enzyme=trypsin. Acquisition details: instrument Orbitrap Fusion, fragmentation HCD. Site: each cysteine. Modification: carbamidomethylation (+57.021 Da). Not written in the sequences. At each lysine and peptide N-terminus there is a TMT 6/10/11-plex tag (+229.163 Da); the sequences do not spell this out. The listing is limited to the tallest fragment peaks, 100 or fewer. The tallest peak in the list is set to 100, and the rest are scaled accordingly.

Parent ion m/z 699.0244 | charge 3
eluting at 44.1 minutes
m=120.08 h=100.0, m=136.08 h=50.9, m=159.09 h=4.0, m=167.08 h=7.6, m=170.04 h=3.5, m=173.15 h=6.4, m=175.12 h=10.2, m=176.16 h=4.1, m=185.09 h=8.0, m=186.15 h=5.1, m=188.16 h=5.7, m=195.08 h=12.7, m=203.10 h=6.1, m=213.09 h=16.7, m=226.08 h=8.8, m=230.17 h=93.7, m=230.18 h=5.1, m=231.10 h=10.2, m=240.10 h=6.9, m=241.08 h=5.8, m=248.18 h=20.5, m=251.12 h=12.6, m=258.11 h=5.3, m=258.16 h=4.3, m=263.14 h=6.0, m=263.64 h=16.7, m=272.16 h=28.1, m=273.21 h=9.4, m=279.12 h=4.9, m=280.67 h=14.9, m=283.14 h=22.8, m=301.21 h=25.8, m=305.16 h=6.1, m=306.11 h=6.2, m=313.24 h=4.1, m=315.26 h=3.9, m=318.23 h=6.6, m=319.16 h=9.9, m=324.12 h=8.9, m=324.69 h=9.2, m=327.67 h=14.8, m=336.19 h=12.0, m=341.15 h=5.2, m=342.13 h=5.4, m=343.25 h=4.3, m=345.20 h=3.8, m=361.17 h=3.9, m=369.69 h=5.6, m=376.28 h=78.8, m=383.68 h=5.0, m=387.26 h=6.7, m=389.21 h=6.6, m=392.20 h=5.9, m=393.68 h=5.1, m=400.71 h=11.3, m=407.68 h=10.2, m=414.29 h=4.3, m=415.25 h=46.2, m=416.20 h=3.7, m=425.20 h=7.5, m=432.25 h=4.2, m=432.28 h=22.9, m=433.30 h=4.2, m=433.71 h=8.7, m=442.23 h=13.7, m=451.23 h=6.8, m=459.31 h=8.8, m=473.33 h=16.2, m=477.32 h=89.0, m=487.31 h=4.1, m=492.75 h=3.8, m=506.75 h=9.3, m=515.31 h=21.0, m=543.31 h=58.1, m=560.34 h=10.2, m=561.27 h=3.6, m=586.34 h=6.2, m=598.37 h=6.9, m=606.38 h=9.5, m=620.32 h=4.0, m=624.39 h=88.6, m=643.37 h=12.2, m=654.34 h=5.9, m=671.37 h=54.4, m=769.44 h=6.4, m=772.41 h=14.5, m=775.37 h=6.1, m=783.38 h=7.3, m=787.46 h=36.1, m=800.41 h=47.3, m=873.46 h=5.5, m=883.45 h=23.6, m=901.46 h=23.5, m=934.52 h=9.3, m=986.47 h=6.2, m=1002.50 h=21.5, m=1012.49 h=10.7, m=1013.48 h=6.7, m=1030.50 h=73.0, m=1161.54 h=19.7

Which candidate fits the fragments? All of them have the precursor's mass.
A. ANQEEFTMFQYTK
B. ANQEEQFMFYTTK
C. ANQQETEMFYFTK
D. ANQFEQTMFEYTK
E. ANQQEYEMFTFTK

Candidate C: ANQQETEMFYFTK. Match counts for b and y ions: 5 for A, 5 for B, 13 for C, 6 for D and 8 for E.

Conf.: very strong
Peak assignments: {"376.28": "y1", "477.32": "y2", "624.39": "y3", "787.46": "y4", "934.52": "y5", "301.21": "b1", "415.25": "b2", "543.31": "b3", "671.37": "b4", "800.41": "b5", "901.46": "b6", "1030.50": "b7", "1161.54": "b8", "459.31": "y2-H2O", "606.38": "y3-H2O", "769.44": "y4-H2O", "654.34": "b4-NH3", "783.38": "b5-NH3", "883.45": "b6-H2O", "1012.49": "b7-H2O", "1013.48": "b7-NH3", "273.21": "a1", "387.26": "a2", "515.31": "a3", "643.37": "a4", "772.41": "a5", "873.46": "a6", "1002.50": "a7", "203.10": "internal ET-CO", "213.09": "internal ET-H2O", "231.10": "internal ET", "240.10": "internal QE-H2O", "251.12": "internal MF-CO", "258.11": "internal QE", "279.12": "internal MF", "120.08": "immonium F", "136.08": "immonium Y", "230.17": "cleaved tag"}